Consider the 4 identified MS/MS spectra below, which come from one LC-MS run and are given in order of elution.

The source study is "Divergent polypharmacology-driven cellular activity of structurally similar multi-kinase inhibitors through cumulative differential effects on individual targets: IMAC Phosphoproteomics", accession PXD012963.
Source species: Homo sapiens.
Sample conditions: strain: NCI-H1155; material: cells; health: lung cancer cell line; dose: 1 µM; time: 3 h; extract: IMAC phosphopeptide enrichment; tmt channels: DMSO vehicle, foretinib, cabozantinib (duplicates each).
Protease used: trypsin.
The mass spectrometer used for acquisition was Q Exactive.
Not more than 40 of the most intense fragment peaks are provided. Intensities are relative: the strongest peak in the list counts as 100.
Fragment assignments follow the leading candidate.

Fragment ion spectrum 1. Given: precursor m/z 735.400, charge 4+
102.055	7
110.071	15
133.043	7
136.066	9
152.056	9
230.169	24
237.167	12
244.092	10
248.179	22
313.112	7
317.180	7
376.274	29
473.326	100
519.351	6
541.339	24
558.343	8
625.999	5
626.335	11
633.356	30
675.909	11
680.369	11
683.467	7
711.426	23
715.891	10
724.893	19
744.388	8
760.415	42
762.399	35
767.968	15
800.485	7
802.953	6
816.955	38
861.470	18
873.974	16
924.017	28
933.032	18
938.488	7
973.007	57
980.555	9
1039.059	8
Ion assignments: 376.274 (y1 +K[+229.1629]); 473.326 (y2 +P); 237.167 (y2(2+)); 558.343 (b4); 724.893 (b10(2+)); 760.415 (b11(2+) +A); 816.955 (b12(2+) +L); 873.974 (b13(2+) +N); 938.488 (b14(2+) +E); 541.339 (b7-H3PO4(2+)); 680.369 (b9-H2O(2+)); 675.909 (b10-H3PO4(2+)); 715.891 (b10-H2O(2+)); 711.426 (b11-H3PO4(2+)); 767.968 (b12-H3PO4(2+)); 933.032 (b15-H3PO4(2+)); 973.007 (b15-H2O(2+)); 244.092 (internal NE); 102.055 (immonium E); 230.169 (whole tag)
First choice: [+229.1629]-VAASPK[+229.1629]S[+79.9663]PTAALNESLVEC[+58.0055]PK[+229.1629] at M+1 0.85

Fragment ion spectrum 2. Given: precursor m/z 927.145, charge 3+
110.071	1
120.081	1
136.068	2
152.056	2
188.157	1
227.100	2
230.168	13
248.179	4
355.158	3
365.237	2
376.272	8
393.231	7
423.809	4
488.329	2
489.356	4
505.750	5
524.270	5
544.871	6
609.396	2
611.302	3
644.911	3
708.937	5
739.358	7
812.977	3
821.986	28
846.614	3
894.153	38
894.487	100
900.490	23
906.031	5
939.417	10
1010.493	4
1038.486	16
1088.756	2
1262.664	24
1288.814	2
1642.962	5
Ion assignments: 376.272 (y1 +K(tmt)); 489.356 (y2 +L); 846.614 (y3 +K(tmt)); 423.809 (y3(2+)); 488.329 (y4(2+) +E); 544.871 (y5(2+) +L); 609.396 (y6(2+) +E); 1288.814 (y7 +A); 644.911 (y7(2+)); 708.937 (y8(2+) +Q); 1642.962 (y10 +PE); 821.986 (y10(2+)); 393.231 (b1 +(tmt)-Y); 524.270 (b2 +M); 611.302 (b3 +S); 739.358 (b4 +Q); 812.977 (y10-H2O(2+)); 906.031 (y12-H3PO4(2+)); 939.417 (b6-H3PO4); 1038.486 (b7-H3PO4); 365.237 (a1); 894.153 (parent-H3PO4(3+)); 227.100 (internal PE); 355.158 (internal PEQ); 230.168 (whole tag); 894.487 (parent-H3PO4(3+)+i)
First choice: (tmt)-YMSQMS(ph)VPEQAELEK(tmt)LK(tmt) at M+1 0.99
Explained intensity: 81%

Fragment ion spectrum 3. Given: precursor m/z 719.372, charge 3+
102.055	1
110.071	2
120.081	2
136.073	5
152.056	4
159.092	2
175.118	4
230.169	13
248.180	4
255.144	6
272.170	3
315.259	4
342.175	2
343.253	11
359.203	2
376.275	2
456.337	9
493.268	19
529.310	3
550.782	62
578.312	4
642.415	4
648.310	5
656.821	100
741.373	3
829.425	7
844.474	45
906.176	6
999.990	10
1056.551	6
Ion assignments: 175.118 (y1 +R); 272.170 (y2 +P); 359.203 (y3 +S); 529.310 (y5 +GI); 829.425 (y8 +GGW); 493.268 (y9(2+) +R); 550.782 (y10(2+) +D); 656.821 (y12(2+) +PD); 343.253 (b1 +(tmt)-L); 456.337 (b2 +L); 642.415 (b3 +W); 844.474 (b5 +SD); 1056.551 (b7 +PD); 255.144 (y2-NH3); 342.175 (y3-NH3); 648.310 (y12-NH3(2+)); 315.259 (a1); 159.092 (immonium W); 230.169 (whole tag)
First choice: (tmt)-LLWSDPDDRGGWGISPR 0.99
Explained intensity: 88%
Termini: one end was not made by the enzyme

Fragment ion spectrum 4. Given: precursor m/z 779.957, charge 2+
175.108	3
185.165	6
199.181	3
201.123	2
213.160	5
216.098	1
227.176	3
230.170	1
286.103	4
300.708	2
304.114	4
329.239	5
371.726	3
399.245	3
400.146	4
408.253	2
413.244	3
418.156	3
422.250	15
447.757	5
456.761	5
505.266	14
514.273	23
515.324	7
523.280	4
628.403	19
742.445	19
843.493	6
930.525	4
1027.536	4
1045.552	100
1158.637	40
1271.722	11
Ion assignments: 175.108 (y2 +VG); 329.239 (b1 +(tmt)-V); 628.403 (b3 +WI); 742.445 (b4 +N); 843.493 (b5 +T); 930.525 (b6 +S); 1045.552 (b7 +D); 1158.637 (b8 +I); 1271.722 (b9 +I); 1027.536 (b7-H2O); 185.165 (internal LV-CO); 199.181 (internal II-CO); 213.160 (internal LV); 216.098 (internal NT); 227.176 (internal II); 286.103 (internal TSD-H2O); 304.114 (internal TSD); 418.156 (internal NTSD); 230.170 (whole tag)
First choice: (tmt)-VWINTSDIILVG 0.99
Explained intensity: 72%
Termini: one end was not made by the enzyme